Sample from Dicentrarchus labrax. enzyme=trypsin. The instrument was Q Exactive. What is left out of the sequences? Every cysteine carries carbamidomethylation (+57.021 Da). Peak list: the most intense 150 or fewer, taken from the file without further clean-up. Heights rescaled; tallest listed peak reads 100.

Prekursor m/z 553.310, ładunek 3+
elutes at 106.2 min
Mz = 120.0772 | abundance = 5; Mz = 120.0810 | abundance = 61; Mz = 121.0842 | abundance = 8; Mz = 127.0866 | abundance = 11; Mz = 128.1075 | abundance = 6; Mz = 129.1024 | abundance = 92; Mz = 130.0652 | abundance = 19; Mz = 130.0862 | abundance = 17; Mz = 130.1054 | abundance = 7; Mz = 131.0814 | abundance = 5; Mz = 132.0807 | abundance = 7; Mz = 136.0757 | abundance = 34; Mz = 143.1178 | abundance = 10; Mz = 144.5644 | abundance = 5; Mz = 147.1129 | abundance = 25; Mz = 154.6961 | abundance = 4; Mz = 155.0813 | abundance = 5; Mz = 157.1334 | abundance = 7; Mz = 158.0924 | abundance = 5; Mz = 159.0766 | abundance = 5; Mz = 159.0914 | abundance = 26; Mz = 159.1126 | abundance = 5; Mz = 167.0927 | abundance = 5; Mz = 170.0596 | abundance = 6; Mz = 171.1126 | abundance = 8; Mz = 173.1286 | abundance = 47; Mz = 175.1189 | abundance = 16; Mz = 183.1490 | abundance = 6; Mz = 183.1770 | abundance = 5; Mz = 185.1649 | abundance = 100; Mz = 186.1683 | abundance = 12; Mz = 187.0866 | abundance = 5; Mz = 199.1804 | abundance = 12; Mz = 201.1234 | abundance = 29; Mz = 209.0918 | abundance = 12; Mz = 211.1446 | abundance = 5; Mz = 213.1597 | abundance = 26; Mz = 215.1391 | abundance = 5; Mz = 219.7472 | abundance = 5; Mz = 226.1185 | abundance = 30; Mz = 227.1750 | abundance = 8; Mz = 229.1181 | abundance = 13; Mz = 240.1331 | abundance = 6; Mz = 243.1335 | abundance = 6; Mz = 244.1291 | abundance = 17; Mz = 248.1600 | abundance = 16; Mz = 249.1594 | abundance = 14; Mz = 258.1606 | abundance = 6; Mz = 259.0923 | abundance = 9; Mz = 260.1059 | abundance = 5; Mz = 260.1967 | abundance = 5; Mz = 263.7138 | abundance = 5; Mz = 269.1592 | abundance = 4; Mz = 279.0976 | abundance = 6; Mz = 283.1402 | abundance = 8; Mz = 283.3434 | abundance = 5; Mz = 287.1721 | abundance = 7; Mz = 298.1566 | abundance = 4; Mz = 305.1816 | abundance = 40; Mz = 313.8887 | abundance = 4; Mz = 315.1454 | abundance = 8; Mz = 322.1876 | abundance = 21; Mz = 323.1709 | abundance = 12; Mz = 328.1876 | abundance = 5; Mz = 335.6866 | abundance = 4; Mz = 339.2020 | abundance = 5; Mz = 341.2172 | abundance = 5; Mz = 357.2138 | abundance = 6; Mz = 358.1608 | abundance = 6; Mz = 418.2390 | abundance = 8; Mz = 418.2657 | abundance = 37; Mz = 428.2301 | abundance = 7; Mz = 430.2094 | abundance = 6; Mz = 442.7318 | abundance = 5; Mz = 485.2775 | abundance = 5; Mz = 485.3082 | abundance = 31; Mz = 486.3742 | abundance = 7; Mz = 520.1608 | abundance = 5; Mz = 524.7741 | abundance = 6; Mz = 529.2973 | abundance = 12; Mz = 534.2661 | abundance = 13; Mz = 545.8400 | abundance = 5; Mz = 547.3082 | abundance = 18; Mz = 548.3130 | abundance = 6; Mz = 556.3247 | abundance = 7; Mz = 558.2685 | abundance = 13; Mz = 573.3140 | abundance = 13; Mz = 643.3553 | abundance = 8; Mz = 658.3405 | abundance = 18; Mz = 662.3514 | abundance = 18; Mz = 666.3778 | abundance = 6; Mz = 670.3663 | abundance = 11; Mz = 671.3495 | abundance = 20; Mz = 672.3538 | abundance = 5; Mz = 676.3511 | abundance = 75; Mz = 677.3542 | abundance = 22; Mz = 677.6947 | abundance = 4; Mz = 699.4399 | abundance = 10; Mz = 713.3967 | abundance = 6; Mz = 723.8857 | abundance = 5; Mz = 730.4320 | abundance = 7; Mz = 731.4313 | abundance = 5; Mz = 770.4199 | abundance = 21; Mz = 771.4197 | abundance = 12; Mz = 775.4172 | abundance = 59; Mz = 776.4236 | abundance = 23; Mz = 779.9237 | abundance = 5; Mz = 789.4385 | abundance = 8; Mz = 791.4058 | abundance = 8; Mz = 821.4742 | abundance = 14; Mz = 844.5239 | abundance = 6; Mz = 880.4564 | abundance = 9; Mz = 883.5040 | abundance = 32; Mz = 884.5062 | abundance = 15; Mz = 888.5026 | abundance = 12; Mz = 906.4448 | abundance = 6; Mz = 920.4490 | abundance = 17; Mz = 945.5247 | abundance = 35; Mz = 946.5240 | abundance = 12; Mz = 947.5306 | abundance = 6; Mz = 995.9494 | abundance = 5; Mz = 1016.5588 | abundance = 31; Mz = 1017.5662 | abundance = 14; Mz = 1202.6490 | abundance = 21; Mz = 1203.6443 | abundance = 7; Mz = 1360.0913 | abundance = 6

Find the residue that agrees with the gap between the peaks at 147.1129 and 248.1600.
The step is 101.0471; threonine (T) has residue mass 101.0477 and matches it.

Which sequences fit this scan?
VIDKWAGLVEELGTK
P(correct): 0.99

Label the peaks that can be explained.
129.1024 y(1)-H2O | 130.0862 y(1)-NH3 | 130.1054 y(1)-H2O 13C | 131.0814 int. GT-CO | 143.1178 int. GL-CO | 147.1129 y(1) | 159.0766 int. GT | 159.0914 immonium W | 171.1126 int. GL | 185.1649 a(2) | 186.1683 a(2) 13C | 201.1234 y(4)-NH3²⁺ | 213.1597 b(2) | 215.1391 int. EL-CO | 229.1181 int. ID | 243.1335 int. EL | 244.1291 int. DK | 248.1600 y(2) | 259.0923 int. EE | 287.1721 y(3)-H2O | 305.1816 y(3) | 315.1454 int. WAG | 328.1876 b(3) | 341.2172 int. AGLV | 357.2138 int. IDK | 358.1608 int. VEE | 418.2657 y(4) | 428.2301 int. WAGL | 430.2094 int. DKW | 529.2973 y(5)-H2O | 547.3082 y(5) | 548.3130 y(5) 13C | 658.3405 y(6)-H2O | 676.3511 y(6) | 677.3542 y(6) 13C | 713.3967 b(6) | 770.4199 b(7) | 771.4197 b(7) 13C | 775.4172 y(7) | 776.4236 y(7) 13C | 779.9237 y(14)²⁺ | 883.5040 b(8) | 884.5062 b(8) 13C | 888.5026 y(8) | 945.5247 y(9) | 946.5240 y(9) 13C | 947.5306 y(9) 13C2 | 1016.5588 y(10) | 1017.5662 y(10) 13C | 1202.6490 y(11) | 1203.6443 y(11) 13C